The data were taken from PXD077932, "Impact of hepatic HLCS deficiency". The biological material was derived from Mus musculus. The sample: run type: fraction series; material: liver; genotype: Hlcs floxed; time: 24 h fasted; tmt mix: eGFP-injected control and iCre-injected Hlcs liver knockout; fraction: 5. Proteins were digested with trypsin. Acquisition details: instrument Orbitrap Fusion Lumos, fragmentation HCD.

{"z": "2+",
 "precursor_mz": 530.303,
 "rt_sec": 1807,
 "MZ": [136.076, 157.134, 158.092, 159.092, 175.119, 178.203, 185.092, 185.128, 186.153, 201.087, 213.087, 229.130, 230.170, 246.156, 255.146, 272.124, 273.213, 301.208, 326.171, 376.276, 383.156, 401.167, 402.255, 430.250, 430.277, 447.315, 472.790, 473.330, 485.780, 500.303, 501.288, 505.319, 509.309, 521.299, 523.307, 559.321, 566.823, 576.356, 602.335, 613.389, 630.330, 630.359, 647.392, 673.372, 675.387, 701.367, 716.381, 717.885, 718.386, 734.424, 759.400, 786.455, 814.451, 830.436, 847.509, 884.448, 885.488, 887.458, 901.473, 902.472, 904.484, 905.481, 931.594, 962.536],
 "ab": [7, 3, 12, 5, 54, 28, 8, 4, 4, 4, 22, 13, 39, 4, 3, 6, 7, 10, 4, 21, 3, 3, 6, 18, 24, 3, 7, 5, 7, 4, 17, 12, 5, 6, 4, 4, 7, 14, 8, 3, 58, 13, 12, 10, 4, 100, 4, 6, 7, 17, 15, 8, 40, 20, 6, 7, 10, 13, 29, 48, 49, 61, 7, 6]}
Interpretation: [+229.1629]-AEAEALAR - 99%
Elemental formula: C42[13C]4H79N12[15N]O15; Calculated mass: 1058.5923 Da; Protein match: Acyl-coenzyme A thioesterase MBLAC2 (Mblac2, Q8BL86); Species: Mus musculus; Residues whose order the peaks leave open: none
Identified fragments: 157.13: internal-AL-CO; 158.09: y1-NH3; 175.12: y1; 185.13: internal-AL; 201.09: internal-EA; 229.13: y2-NH3; 230.17: cleaved tag; 246.16: y2; 272.12: internal-AEA; 273.21: a1; 301.21: b1; 401.17: internal-EAEA; 402.26: a2; 430.25: b2; 430.28: y4; 501.29: b3; 521.30: parent-H2O^2+; 559.32: y5; 602.34: a4; 630.33: b4; 630.36: y6; 673.37: a5; 701.37: b5; 759.40: y7; 786.46: a6; 814.45: b6; 885.49: b7